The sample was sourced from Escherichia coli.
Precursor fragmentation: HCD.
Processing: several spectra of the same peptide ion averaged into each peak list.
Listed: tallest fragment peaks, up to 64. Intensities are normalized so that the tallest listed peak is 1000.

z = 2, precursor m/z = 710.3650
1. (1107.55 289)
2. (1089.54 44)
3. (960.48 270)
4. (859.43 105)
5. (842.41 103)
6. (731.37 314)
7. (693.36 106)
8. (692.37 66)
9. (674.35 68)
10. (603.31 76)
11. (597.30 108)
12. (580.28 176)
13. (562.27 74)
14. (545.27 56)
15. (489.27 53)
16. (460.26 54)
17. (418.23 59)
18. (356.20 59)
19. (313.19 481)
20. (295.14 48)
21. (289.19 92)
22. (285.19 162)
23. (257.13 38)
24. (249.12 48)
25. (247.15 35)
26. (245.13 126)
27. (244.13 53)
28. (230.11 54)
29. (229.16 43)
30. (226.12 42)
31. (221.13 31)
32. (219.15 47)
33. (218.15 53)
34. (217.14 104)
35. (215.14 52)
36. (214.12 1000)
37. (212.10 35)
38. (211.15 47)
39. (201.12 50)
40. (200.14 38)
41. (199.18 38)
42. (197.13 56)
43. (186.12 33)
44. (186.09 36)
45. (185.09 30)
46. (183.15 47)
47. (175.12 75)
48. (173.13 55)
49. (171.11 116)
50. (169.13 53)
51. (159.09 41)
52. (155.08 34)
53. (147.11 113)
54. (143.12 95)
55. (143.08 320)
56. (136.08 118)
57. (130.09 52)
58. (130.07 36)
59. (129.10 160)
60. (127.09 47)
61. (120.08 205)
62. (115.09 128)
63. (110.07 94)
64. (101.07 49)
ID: (carb)-VAVFTQGANAEAAK
Reliability: high
Also possible: none in contention
Modified residues: carbamylation on the N-terminus
Formula: C61H98N18O21
Calculated mass: 1418.7154 Da
Intensity explained: 73%
Cleavages seen: 13 of 13
Taxon: Escherichia coli
Stretches of unproven order: none
Marked peaks:
1. (1107.55 289) = y11+
2. (1089.54 44) = y11-H2O+
3. (960.48 270) = y10+
4. (859.43 105) = y9+
5. (842.41 103) = y9-NH3+
6. (731.37 314) = y8+
7. (693.36 106) = unassigned
8. (692.37 66) = unassigned
9. (674.35 68) = y7+
10. (603.31 76) = y6+
11. (597.30 108) = unassigned
12. (580.28 176) = unassigned
13. (562.27 74) = unassigned
14. (545.27 56) = y11-H2O++
15. (489.27 53) = y5+
16. (460.26 54) = b4+
17. (418.23 59) = y4+
18. (356.20 59) = unassigned
19. (313.19 481) = b3+
20. (295.14 48) = unassigned
21. (289.19 92) = y3+
22. (285.19 162) = a3+
23. (257.13 38) = int(QGA)
24. (249.12 48) = int(FT)
25. (247.15 35) = int(VF)
26. (245.13 126) = unassigned
27. (244.13 53) = unassigned
28. (230.11 54) = int(TQ)
29. (229.16 43) = unassigned
30. (226.12 42) = unassigned
31. (221.13 31) = int(FT-CO)
32. (219.15 47) = int(VF-CO)
33. (218.15 53) = y2+
34. (217.14 104) = unassigned
35. (215.14 52) = unassigned
36. (214.12 1000) = b2+
37. (212.10 35) = int(TQ-H2O)
38. (211.15 47) = unassigned
39. (201.12 50) = y2-NH3+
40. (200.14 38) = y2-H2O+
41. (199.18 38) = unassigned
42. (197.13 56) = unassigned
43. (186.12 33) = a2+
44. (186.09 36) = int(QG)
45. (185.09 30) = unassigned
46. (183.15 47) = unassigned
47. (175.12 75) = unassigned
48. (173.13 55) = unassigned
49. (171.11 116) = int(AV)
50. (169.13 53) = unassigned
51. (159.09 41) = unassigned
52. (155.08 34) = unassigned
53. (147.11 113) = y1+
54. (143.12 95) = int(AV-CO)
55. (143.08 320) = b1+
56. (136.08 118) = unassigned
57. (130.09 52) = y1-NH3+
58. (130.07 36) = unassigned
59. (129.10 160) = y1-H2O+
60. (127.09 47) = unassigned
61. (120.08 205) = immonium F
62. (115.09 128) = a1+
63. (110.07 94) = unassigned
64. (101.07 49) = immonium Q